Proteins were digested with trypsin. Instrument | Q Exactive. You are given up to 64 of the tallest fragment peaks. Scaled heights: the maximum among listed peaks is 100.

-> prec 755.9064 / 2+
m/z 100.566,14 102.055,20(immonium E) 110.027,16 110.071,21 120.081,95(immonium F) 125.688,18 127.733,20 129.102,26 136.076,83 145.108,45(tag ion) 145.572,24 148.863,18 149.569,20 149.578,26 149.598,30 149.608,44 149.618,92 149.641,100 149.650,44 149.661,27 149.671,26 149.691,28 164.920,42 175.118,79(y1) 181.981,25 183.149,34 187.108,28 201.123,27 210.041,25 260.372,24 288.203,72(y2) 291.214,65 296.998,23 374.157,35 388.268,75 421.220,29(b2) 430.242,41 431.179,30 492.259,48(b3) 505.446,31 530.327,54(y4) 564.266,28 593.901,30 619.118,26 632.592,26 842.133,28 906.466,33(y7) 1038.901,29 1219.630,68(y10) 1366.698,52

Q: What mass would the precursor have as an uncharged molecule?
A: 1509.798 Da, from (m/z − 1.00728) × 2.

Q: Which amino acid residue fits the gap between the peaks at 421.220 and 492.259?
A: The observed gap, 71.039, agrees with the residue mass of alanine (A), 71.037.

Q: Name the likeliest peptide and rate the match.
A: (+144.10)-FEALFNDLELR
Confidence: 0.99

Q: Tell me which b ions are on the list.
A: b2 and b3.

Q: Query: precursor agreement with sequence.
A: We calculate m/z 755.9047, so the error is +2.2 ppm.

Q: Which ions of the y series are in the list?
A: y1, y2, y4, y7 and y10.

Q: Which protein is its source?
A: ATP-binding cassette sub-family A member 17 (Abca17, E9PX95), residues 795 to 805.